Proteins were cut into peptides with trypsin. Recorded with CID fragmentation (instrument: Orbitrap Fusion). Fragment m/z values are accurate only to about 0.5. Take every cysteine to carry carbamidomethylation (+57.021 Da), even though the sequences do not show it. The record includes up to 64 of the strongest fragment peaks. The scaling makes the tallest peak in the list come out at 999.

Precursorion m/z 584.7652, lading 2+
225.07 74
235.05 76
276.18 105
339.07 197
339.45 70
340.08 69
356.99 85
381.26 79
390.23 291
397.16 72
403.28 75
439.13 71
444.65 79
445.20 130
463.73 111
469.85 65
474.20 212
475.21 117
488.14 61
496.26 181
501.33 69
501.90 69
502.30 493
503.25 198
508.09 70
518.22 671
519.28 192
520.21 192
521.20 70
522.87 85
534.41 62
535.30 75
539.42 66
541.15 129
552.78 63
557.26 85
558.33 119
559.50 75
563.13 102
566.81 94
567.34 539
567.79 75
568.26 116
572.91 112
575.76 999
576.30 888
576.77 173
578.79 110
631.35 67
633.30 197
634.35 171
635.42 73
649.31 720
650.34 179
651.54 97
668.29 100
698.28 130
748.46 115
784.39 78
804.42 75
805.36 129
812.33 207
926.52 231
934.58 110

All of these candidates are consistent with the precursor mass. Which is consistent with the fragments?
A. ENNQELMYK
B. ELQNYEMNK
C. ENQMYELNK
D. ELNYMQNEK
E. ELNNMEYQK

(D)
Ion types: b and y; matched: 1 for A, 4 for B, 2 for C, 10 for D and 7 for E.

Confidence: firm, 99%
Ions assigned: {"y2+ +EK": 276.18, "y3+ +N": 390.23, "y4+ +Q": 518.22, "y5+ +M": 649.31, "y6+ +Y": 812.33, "y7+ +N": 926.52, "y7++": 463.73, "b4+": 520.21, "y5-H2O+": 631.35, "b2-H2O+": 225.07, "b3-H2O+": 339.07, "b4-H2O+": 502.30, "b5-H2O+": 633.30, "precursor-H2O++": 575.76, "y4+ M+1": 519.28, "b4+ M+1": 521.20, "y5+ M+1": 650.34}